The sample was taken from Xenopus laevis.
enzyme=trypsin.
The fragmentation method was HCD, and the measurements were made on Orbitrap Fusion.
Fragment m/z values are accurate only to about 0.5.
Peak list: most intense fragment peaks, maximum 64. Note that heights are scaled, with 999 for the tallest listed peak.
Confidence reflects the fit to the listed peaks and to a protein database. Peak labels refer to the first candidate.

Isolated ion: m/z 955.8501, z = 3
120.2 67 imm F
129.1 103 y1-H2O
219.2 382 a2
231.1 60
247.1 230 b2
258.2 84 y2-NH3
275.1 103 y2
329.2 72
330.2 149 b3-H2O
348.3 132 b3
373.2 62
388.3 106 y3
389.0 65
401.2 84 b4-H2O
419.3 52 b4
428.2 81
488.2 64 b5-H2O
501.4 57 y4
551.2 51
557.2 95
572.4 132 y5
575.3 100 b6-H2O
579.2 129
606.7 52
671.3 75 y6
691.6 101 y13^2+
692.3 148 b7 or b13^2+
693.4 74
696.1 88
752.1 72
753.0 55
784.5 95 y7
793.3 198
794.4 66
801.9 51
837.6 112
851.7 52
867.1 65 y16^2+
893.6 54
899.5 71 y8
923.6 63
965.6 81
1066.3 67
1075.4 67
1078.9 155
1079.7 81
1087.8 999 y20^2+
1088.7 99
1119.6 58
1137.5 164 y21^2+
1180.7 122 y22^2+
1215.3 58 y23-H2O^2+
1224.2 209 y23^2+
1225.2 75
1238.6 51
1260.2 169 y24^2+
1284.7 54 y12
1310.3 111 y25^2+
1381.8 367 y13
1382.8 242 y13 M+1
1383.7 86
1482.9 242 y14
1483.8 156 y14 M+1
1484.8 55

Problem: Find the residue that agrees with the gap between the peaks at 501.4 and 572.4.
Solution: Observed difference: 71.0. Matching residue: alanine (A). Residue mass: 71.0.

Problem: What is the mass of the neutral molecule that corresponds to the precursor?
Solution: From (m/z − 1.00728) × 3 we get 2864.528 Da.

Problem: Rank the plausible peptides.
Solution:
  VFTASSVPTENHITPGQSIDLVALLQK [99%]

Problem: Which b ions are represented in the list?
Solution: b2, b3 and b4.